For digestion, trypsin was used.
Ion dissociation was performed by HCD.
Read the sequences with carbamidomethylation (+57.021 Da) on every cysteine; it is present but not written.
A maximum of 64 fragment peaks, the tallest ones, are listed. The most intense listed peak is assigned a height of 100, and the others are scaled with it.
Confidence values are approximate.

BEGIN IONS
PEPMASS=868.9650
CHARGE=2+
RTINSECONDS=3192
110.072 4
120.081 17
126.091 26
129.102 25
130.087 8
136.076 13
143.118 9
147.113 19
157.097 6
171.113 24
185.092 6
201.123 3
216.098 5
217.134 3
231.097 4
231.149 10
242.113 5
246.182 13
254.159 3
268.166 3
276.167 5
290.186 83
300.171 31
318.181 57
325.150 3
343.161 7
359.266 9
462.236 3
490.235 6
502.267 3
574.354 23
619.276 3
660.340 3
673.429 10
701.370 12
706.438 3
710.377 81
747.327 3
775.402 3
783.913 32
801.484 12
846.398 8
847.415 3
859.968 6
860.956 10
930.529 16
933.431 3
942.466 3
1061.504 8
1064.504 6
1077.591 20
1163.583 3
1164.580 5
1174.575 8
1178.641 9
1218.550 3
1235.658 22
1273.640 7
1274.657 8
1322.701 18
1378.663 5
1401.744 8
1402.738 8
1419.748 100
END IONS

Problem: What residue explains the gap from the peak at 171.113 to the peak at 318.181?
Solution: Between the peaks lies a gap of 147.068, matching phenylalanine (F), for which the residue mass is 147.068.

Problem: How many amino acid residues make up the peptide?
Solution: 15 residues.

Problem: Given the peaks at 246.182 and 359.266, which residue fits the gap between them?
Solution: Measured gap 113.084 versus residue mass 113.084: a match to leucine or isoleucine (L/I).

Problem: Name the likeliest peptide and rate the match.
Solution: [+42.0106]-KFPSGTFEQVSQLVK
Certainty: confident

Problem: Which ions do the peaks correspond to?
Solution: 147.113: y1 +K | 246.182: y2 +V | 359.266: y3 +L | 574.354: y5 +SQ | 673.429: y6 +V | 801.484: y7 +Q | 930.529: y8 +E | 1077.591: y9 +F | 1178.641: y10 +T | 1235.658: y11 +G | 1322.701: y12 +S | 1419.748: y13 +P | 710.377: y13(2+) | 783.913: y14(2+) +F | 171.113: b1 +[+42.0106]-K | 318.181: b2 +F | 502.267: b4 +PS | 660.340: b6 +GT | 1064.504: b9 +FEQ | 1163.583: b10 +V | 1378.663: b12 +SQ | 129.102: y1-18 | 130.087: y1-17 | 1401.744: y13-18 | 1402.738: y13-17 | 701.370: y13-18(2+) | 775.402: y14-17(2+) | 300.171: b2-18 | 143.118: a1 | 290.186: a2 | 859.968: p-18(2+) | 157.097: int. PS-28 | 185.092: int. PS | 216.098: int. SQ | 242.113: int. PSG | 343.161: int. PSGT | 619.276: int. PSGTFE | 120.081: imm(F)

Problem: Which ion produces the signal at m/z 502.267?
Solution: m/z 502.267 = b4; the first 4 residues (KFPS), charge 1+.

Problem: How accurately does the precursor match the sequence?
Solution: Error in ppm: +0.6 (calculated m/z 868.9645).

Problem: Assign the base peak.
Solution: You are looking at y13 at m/z 1419.748, which corresponds to the last 13 residues (PSGTFEQVSQLVK), charge 1+.